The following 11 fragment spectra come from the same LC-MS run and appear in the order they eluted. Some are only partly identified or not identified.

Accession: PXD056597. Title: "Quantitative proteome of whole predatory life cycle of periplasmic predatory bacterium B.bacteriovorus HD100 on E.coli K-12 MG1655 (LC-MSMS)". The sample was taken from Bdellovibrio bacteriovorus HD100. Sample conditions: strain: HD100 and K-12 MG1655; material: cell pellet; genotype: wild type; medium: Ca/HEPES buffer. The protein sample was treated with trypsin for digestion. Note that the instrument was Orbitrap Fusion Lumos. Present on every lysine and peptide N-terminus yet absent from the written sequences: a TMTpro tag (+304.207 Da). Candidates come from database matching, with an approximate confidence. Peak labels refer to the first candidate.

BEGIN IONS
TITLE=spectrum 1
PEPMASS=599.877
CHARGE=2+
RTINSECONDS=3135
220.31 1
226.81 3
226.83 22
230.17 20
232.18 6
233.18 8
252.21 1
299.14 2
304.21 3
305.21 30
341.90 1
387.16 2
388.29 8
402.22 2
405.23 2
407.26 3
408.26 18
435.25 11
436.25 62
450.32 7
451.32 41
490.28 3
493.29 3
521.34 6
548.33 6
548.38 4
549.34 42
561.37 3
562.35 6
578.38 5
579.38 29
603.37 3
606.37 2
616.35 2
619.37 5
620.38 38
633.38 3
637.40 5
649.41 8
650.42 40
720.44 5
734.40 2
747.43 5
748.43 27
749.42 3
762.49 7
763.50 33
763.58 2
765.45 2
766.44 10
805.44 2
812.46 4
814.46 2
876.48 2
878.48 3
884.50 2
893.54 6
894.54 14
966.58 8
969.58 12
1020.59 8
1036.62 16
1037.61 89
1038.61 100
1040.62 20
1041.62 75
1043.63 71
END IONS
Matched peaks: no assignments
Peptide: no reliable match
Observed mass: 1197.739 Da

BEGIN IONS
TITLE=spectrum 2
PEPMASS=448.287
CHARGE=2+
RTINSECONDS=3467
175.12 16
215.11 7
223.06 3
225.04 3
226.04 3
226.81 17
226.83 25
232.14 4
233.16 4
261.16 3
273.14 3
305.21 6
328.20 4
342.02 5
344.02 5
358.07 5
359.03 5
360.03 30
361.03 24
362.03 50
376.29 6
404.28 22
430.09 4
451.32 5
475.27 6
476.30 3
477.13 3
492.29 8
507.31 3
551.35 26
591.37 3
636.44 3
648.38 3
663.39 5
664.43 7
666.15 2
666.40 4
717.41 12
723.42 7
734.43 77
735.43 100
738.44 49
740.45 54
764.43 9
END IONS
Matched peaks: no assignments
Peptide: no confident match
Observed mass: 894.559 Da

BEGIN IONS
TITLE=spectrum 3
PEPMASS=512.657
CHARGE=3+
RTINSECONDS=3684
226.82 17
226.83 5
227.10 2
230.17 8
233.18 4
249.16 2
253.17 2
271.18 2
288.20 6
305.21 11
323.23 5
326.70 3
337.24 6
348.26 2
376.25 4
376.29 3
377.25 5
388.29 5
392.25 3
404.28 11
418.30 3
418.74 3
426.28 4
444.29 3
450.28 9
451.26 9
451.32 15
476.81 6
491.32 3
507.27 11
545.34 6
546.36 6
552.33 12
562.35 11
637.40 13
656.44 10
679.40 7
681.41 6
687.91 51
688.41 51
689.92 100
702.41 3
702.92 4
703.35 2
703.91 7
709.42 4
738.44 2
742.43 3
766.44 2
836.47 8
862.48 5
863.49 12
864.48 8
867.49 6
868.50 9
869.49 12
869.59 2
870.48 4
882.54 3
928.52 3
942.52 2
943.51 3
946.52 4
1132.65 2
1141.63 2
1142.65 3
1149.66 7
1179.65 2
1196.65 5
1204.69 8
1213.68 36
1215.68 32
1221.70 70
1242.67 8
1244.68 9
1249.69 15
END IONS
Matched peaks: 451.32 = y1; 637.40 = y2; 863.49 = y4; 305.21 = tag ion; 404.28 = b1; 656.44 = b3-NH3; 450.28 = b5^2+; 337.24 = b3^2+; 377.25 = b4-NH3^2+; 882.54 = b5-NH3; 376.29 = a1; 766.44 = y3
Peptide: VLRPEWK, probability 80%
Observed mass: 1534.949 Da

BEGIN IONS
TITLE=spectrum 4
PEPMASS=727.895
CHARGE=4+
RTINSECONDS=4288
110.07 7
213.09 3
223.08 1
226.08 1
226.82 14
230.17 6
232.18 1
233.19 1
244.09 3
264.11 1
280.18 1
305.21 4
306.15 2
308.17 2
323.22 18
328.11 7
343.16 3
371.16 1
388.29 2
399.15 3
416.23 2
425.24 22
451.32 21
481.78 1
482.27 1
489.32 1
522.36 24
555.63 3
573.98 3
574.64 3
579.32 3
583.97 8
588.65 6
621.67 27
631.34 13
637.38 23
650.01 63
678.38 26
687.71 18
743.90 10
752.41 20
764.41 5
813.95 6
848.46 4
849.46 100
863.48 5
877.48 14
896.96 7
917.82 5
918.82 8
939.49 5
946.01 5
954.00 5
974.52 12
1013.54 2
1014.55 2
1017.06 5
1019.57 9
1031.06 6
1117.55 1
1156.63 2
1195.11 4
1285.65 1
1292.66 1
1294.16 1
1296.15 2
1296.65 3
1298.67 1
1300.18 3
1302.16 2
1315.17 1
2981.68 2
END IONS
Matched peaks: no assignments
Peptide: no reliable match
Observed mass: 2907.551 Da

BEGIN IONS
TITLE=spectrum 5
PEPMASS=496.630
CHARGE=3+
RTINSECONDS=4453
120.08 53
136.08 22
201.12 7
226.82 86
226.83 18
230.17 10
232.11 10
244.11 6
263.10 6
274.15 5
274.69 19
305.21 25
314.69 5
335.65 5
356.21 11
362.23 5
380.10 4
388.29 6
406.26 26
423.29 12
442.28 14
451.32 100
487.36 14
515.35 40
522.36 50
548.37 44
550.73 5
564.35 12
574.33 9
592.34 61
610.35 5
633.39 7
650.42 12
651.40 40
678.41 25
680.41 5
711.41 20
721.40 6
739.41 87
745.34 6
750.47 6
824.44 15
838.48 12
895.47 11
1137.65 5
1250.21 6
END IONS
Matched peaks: no assignments
Peptide: unassigned
Observed mass: 1486.868 Da

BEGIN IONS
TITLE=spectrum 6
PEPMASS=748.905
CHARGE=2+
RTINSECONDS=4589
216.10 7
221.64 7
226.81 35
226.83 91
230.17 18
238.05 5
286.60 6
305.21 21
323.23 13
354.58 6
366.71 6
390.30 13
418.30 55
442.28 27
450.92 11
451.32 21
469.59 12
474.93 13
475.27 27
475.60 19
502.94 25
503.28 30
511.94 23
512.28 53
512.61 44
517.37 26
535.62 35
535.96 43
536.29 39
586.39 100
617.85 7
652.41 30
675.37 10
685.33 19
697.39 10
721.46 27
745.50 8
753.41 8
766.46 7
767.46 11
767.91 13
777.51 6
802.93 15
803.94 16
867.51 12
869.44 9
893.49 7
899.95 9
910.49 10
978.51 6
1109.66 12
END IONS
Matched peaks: no assignments
Peptide: none found
Observed mass: 1495.795 Da

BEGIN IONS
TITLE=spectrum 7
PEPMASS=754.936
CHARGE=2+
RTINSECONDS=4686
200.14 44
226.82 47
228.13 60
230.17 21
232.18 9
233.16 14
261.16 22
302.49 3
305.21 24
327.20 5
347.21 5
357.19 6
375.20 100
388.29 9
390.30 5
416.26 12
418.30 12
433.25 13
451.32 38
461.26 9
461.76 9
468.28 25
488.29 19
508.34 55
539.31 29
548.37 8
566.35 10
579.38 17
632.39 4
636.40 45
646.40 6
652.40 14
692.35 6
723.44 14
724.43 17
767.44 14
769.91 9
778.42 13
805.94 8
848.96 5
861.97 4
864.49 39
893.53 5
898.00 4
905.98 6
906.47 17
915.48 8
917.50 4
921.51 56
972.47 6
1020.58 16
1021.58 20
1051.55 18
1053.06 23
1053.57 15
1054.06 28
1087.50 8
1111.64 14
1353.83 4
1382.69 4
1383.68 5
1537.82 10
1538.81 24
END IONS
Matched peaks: no assignments
Peptide: unknown
Observed mass: 1507.857 Da

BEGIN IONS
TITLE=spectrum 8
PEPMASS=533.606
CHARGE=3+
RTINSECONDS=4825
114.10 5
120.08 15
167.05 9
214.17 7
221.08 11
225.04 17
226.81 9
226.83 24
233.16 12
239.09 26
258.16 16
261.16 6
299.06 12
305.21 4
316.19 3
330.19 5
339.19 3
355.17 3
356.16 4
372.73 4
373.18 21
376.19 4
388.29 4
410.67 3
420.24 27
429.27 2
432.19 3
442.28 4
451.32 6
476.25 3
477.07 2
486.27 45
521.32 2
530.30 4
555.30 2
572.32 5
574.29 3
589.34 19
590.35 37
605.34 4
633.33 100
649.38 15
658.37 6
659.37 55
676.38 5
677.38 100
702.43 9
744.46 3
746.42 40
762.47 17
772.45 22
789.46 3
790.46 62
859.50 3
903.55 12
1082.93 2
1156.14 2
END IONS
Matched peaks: no assignments
Peptide: no confident match
Observed mass: 1597.796 Da

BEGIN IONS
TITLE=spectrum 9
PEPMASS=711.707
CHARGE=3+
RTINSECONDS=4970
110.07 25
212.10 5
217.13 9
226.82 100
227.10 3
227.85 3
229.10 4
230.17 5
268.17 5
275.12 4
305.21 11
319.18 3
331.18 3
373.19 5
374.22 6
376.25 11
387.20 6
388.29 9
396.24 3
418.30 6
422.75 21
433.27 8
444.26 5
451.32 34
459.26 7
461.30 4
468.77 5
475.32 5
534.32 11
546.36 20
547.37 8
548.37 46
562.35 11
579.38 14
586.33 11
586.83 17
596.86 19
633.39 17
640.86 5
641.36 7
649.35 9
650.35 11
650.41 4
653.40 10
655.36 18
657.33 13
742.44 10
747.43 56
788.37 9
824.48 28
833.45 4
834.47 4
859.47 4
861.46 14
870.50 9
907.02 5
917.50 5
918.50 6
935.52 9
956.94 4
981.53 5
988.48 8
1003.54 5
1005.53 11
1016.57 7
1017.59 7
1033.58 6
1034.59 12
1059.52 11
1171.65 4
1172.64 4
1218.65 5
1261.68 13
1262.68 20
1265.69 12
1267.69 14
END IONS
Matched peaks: 747.43 = b5; 633.39 = b4; 657.33 = y6; 1059.52 = y10; 305.21 = tag ion; 376.25 = b1; 562.35 = b3; 788.37 = y7; 988.48 = y9; 387.20 = y3; 475.32 = b2
Peptide: AVSANPMVASLMGVNPDR, probability 98%
Chemical formula: C84[13C]7H154N24[15N]2O28S2 | Protein's organism: Bdellovibrio bacteriovorus | Observed mass: 2132.099 Da

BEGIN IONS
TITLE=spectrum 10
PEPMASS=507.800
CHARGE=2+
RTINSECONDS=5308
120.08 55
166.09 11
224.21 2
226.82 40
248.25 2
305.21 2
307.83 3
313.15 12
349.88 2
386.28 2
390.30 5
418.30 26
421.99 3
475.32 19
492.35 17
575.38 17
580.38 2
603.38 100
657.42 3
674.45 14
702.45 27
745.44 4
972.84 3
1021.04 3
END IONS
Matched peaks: no assignments
Peptide: none found
Observed mass: 1013.585 Da

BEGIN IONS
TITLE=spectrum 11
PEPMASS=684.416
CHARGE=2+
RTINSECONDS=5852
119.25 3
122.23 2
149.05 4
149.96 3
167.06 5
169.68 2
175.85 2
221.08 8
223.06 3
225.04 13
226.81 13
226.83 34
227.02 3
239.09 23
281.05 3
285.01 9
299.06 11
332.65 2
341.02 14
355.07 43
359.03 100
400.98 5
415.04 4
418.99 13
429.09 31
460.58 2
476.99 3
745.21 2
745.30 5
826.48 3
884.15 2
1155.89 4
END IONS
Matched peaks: no assignments
Peptide: not identified
Observed mass: 1366.817 Da